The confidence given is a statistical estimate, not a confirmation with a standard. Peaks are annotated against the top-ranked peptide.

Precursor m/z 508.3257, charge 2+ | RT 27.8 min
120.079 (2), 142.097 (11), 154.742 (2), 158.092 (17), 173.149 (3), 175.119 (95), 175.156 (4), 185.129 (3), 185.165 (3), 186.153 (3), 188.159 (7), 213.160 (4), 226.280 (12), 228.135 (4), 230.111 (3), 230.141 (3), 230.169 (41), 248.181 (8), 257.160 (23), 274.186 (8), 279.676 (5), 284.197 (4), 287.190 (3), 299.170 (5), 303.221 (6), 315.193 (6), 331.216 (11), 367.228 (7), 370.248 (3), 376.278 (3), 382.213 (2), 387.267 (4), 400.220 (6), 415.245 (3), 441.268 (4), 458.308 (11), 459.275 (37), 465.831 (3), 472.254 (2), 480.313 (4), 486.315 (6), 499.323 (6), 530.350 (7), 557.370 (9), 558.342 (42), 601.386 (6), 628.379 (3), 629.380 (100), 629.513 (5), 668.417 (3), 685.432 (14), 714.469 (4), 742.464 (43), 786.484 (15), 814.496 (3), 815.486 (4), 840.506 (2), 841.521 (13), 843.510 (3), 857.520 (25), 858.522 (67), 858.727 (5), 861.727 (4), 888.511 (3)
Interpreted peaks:
175.119: y1 +R
274.186: y2 +V
387.267: y3 +I
458.308: y4 +A
557.370: y5 +V
685.432: y6 +Q
331.216: b1 +[TMT6plex]-T
459.275: b2 +Q
558.342: b3 +V
629.380: b4 +A
742.464: b5 +I
158.092: y1-NH3
257.160: y2-NH3
370.248: y3-NH3
441.268: b2-H2O
303.221: a1
530.350: a3
601.386: a4
714.469: a5
499.323: precursor-H2O(2+)
185.129: internal AI
185.165: internal IV-CO
213.160: internal IV
228.135: internal QV
284.197: internal VAI
299.170: internal QVA
230.169: tag ion
Suggested sequence: [TMT6plex]-TQVAIVR [0.99]
Chemical formula: C42[13C]4H83N12[15N]O12
Monoisotopic mass: 1014.6389 Da
Error: -2.0 ppm
Backbone bonds with an ion: 6 of 6
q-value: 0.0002
From protein: Exportin-5 (XPO5, Q9HAV4)
Protein positions: 58-64
Species: Homo sapiens
Precursor neutral mass: 1014.637 Da

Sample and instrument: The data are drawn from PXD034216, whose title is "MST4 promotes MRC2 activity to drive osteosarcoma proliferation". In terms of species, the sample is from Homo sapiens. Recorded for this sample: strain: SaOS-2; material: osteosarcoma cells; tmt mix: MST4 overexpression and empty vector control, three replicates each. The proteins were cleaved with trypsin. Note that the data were acquired on Orbitrap Fusion with HCD fragmentation.